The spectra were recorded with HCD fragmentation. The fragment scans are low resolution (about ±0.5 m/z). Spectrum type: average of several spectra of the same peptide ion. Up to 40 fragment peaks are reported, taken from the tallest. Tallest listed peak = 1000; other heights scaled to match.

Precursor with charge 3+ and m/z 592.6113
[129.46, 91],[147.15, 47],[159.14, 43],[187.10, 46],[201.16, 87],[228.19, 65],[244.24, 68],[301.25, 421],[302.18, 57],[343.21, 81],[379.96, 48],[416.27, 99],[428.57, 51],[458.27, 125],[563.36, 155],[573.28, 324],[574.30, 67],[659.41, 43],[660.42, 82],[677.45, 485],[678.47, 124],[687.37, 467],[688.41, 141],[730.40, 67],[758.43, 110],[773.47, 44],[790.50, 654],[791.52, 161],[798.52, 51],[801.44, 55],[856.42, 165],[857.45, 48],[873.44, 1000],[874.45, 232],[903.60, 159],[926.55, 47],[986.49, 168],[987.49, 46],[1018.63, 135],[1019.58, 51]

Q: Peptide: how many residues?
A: 16 residues long.

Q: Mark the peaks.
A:
y1+: 147.15
y2+: 244.24
y3+: 301.25
y4+: 416.27
y5+: 563.36
y6+: 677.45
y7+: 790.50
y8+: 903.60
y9+: 1018.63
b2+: 228.19
b3+: 343.21
b4+: 458.27
b5+: 573.28
b6+: 687.37
b7++: 379.96
b8+: 873.44
b9+: 986.49
y7-NH3+: 773.47
y15-H2O++: 801.44
b8-NH3+: 856.42
a7+: 730.40
b5+ isotope: 574.30
y6+ isotope: 678.47
b6+ isotope: 688.41
y7+ isotope: 791.52
b8-NH3+ isotope: 857.45
b8+ isotope: 874.45
b9+ isotope: 987.49
y9+ isotope: 1019.58

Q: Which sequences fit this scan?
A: {"RADDDNADILNFDGPK": "99%"}

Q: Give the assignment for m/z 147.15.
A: For m/z 147.15, the assignment is y1+: the last residue (K), charge 1+.

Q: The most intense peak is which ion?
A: m/z: 873.44 | Ion: b8+ | Description: the first 8 residues (RADDDNAD), charge 1+